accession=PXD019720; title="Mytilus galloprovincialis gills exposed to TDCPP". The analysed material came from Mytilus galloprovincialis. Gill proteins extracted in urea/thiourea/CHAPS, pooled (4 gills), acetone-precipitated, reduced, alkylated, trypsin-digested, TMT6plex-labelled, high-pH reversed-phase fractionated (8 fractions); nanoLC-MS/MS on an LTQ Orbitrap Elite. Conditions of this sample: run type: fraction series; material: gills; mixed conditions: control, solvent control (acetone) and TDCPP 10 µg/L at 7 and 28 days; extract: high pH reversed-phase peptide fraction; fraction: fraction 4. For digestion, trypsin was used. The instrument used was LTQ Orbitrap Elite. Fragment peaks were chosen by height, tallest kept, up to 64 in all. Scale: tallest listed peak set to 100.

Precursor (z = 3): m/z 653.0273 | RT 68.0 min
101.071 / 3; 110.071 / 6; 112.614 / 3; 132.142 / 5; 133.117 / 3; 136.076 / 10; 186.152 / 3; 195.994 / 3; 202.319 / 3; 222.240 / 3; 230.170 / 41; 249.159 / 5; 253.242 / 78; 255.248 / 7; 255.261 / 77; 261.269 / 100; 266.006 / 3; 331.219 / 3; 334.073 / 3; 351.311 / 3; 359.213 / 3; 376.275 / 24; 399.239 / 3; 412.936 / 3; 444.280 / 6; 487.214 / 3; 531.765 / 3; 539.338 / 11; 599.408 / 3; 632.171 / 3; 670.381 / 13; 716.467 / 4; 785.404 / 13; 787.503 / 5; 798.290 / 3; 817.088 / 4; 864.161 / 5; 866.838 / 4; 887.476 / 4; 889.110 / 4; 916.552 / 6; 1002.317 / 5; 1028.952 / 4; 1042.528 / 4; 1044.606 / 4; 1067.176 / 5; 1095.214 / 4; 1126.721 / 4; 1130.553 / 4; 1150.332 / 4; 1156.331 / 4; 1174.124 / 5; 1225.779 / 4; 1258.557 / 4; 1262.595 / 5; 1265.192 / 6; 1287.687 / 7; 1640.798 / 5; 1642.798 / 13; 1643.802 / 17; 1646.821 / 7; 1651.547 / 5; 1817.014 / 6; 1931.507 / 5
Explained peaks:
101.071  immonium Q
136.076  immonium Y
230.170  whole tag
331.219  a1
359.213  b1
376.275  y1
539.338  y2
670.381  y3
716.467  b2
785.404  y4
787.503  b3
916.552  b4
1044.606  b5
1287.687  b7
Best hit: [TMT6plex]-EK[TMT6plex]AEQQDMYK[TMT6plex] 99%
Modified residues: a TMT 6/10/11-plex tag on the N-terminus, a TMT 6/10/11-plex tag on K2 and a TMT 6/10/11-plex tag on K10
Elemental formula: C77[13C]12H144N17[15N]3O26S
Precursor error: +0.3 ppm
Backbone bonds with an ion: 9 of 9
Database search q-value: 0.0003
Species: Mytilus galloprovincialis